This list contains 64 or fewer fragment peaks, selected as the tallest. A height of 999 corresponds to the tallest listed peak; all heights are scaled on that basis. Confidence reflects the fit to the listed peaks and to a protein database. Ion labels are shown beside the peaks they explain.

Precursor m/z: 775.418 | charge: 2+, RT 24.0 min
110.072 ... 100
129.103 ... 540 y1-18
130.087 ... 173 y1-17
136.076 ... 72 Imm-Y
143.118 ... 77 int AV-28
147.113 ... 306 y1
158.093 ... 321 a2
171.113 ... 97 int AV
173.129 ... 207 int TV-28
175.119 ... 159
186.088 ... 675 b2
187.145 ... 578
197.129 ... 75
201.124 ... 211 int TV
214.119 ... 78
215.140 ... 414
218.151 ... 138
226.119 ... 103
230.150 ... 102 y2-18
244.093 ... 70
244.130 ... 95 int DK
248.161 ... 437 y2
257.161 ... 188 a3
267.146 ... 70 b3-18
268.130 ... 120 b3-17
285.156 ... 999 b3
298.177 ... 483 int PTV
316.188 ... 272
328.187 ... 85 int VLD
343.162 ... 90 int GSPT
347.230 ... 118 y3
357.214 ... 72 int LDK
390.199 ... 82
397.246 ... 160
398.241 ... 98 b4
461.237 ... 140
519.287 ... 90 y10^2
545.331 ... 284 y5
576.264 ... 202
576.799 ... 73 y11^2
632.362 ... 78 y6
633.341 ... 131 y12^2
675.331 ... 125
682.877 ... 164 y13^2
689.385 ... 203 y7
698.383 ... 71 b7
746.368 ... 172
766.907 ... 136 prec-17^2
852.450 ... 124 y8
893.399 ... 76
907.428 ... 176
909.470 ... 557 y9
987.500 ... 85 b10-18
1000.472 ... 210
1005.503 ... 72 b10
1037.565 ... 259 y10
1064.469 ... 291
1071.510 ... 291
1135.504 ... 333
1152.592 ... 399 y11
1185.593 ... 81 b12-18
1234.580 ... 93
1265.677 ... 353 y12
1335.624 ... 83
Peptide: NAVLDKGYGSPTVTK, probability 99%
Calculated mass: 1548.8148 Da | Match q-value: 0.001 | Neutral mass: 1548.821 Da

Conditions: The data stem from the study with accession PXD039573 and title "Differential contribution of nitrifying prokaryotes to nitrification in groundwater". Groundwater filtered on 0.2 µm filters; phenol-chloroform protein extraction, SDS-PAGE, in-gel trypsin digestion; nanoLC-MS/MS on Q Exactive HF with TriVersa NanoMate chip coupling; search against metagenome-assembled genome proteins. Experimental condition: material: groundwater filter biomass (0.2 µm); setting: karstic carbonate rock aquifer groundwater; extract: phenol-chloroform protein extract, in-gel tryptic digest. The proteins were cleaved with trypsin. Run on Q Exactive HF, fragmented with HCD.